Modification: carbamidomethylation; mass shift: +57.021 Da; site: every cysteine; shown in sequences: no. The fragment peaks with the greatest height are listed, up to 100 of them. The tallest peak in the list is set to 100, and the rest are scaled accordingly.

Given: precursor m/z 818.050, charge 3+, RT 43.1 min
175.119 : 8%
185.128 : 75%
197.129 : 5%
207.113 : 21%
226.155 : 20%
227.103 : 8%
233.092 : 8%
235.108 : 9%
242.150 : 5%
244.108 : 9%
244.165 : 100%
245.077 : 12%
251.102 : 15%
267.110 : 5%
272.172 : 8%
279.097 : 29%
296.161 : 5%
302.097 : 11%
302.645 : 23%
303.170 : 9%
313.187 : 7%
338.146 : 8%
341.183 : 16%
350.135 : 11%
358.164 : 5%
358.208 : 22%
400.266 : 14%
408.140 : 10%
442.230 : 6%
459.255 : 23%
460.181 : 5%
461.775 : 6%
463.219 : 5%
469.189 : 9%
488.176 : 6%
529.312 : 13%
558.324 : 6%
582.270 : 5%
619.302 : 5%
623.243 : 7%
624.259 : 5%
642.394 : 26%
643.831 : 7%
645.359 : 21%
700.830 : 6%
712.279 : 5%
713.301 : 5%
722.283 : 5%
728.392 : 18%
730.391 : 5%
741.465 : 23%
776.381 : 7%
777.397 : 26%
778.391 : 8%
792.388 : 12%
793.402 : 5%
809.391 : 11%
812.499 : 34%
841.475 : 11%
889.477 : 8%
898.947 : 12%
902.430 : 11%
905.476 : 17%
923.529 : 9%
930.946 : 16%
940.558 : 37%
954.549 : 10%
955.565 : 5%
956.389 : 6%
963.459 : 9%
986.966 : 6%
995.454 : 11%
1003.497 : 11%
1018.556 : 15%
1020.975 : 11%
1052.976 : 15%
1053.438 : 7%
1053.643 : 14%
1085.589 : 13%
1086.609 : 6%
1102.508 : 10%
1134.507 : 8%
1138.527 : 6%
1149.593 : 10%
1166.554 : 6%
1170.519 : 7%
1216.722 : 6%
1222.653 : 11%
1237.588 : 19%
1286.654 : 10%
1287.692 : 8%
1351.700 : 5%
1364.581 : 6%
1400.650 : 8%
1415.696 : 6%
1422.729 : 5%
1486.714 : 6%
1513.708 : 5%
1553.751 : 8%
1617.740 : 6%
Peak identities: 244.165 y2, 358.208 y3, 459.255 y4, 558.324 y5, 645.359 y6, 792.388 y7, 905.476 y8, 1018.556 y9, 1149.593 y10, 1286.654 y11, 643.831 y11 2+, 1415.696 y12, 809.391 y14 2+, 902.430 y15 2+, 930.946 y16 2+, 995.454 y17 2+, 1052.976 y18 2+, 1134.507 y19 2+, 185.128 b2, 463.219 b4, 226.155 y2-H2O, 341.183 y3-NH3, 442.230 y4-NH3, 728.392 y7-CH4SO, 841.475 y8-CH4SO, 1222.653 y11-CH4SO, 1351.700 y12-CH4SO, 1422.729 y13-CH4SO, 777.397 y14-CH4SO 2+, 898.947 y16-CH4SO 2+, 963.459 y17-CH4SO 2+, 1020.975 y18-CH4SO 2+, 1102.508 y19-CH4SO 2+, 302.097 DEG internal, 338.146 AEH internal, 350.135 AYD internal, 408.140 YDE internal, 488.176 DEGW internal
Potential peptides:
#1 IAYDEGWMAEHMLIM[+15.9949]SVTNPK | 0.99
Calculated mass: 2451.1273 Da
Cleavages seen: 17 of 20
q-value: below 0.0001

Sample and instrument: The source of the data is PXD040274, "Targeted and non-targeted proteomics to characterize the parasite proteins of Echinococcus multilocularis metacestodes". Derived from Echinococcus multilocularis. Recorded for this sample: material: metacestode vesicle tissue; method: nanoLC C18, Q Exactive, data-dependent label-free. For digestion, trypsin was used. Spectra were acquired by HCD fragmentation.